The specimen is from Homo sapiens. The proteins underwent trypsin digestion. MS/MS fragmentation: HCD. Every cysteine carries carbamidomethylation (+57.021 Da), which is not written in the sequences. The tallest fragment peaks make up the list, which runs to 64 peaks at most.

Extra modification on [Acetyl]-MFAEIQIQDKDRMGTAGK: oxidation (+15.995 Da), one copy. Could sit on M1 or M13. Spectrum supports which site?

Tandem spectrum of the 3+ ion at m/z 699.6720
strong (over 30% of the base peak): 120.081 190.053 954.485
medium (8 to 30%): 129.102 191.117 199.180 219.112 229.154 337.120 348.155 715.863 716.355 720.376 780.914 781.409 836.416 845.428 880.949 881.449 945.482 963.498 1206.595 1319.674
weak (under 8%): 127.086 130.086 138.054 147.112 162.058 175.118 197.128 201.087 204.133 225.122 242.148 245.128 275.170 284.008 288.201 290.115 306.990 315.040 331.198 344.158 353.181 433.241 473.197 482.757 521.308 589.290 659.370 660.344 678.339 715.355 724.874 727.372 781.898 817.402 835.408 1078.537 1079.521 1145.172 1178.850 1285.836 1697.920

[Acetyl]-M[Oxidation]FAEIQIQDKDRMGTAGK, modified at M1. With the modification on M1 there is a fit to b1 at 190.053, b2 at 337.120 and y17++ at 954.485; with it on M13 there is not.

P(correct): 99%
Explained peaks: 120.081 Imm-F, 129.102 y1-H2O, 130.086 y1-NH3, 147.112 y1, 162.058 a1, 190.053 b1, 191.117 internal-FA-CO, 201.087 internal-AE, 204.133 y2, 219.112 internal-FA, 242.148 internal-IQ, 275.170 y3, 290.115 internal-MGT, 337.120 b2, 344.158 b3-CH4SO, 348.155 internal-FAE, 433.241 y5, 660.344 y12++, 678.339 precursor-CH4SO+++, 715.355 y13-H2O++, 715.863 y13-NH3++, 720.376 y7, 780.914 y14++, 781.409 y14++ 13C, 817.402 y8-H2O, 835.408 y8, 836.416 y15-H2O++, 845.428 y15++, 880.949 y16++, 881.449 y16++ 13C, 945.482 y9-H2O, 954.485 y17++, 963.498 y9, 1078.537 y10, 1206.595 y11, 1319.674 y12